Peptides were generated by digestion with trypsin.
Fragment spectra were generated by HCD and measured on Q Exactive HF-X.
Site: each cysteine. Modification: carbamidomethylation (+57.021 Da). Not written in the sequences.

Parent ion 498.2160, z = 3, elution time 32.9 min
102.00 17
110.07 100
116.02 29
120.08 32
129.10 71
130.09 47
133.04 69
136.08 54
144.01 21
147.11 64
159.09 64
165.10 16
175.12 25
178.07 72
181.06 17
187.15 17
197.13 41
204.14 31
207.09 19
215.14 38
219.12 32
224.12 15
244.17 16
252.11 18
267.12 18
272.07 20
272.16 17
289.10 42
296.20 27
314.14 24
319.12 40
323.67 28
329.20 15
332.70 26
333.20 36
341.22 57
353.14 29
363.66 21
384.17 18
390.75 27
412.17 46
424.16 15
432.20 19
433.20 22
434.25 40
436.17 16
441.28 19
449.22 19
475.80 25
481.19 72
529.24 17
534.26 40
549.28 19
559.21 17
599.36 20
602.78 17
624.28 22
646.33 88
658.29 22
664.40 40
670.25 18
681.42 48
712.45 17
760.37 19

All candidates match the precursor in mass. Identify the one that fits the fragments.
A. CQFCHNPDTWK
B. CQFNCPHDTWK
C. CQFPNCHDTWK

Candidate A, CQFCHNPDTWK.

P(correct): 99%
Interpreted peaks:
immonium H	110.07
immonium F	120.08
y1-H2O	129.10
y1-NH3	130.09
a1	133.04
y1	147.11
immonium W	159.09
b2-NH3	272.07
b2	289.10
int. PDT	314.14
y5^2	323.67
y2	333.20
b6^2	424.16
y3	434.25
b3	436.17
y7^2	449.22
y8^2	529.24
y4	549.28
int. FCHN	559.21
y9^2	602.78
y5	646.33
y10-NH3^2	658.29
y6	760.37